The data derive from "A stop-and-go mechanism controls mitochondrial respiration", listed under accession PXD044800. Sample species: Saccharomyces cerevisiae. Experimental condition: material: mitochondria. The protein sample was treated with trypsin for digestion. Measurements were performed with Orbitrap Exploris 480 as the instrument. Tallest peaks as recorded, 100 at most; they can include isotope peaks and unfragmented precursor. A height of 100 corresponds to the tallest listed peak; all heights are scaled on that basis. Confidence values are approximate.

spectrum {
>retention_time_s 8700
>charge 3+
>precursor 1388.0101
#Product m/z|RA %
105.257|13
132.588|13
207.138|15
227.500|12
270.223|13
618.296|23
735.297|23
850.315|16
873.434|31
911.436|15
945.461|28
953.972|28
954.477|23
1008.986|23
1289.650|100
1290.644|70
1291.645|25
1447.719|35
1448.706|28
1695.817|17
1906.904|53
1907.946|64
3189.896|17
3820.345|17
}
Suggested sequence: NNDYDLDLKYDYLVVGVGAQPNTFGTPGVYEYSSFLK [60%]
Measured neutral mass: 4161.008 Da
Labelled peaks:
* 873.43 = y7
* 1289.65 = y11
* 1447.72 = y13 +GT
* 1695.82 = y15 +TF
* 1906.90 = y17 +PN
* 953.97 = y17^2
* 735.30 = b6
* 850.32 = b7 +D
* 945.46 = y17-NH3^2
* 1008.99 = y18-H2O^2
* 954.48 = y17^2 iso1
* 1290.64 = y11 iso1
* 1291.65 = y11 iso2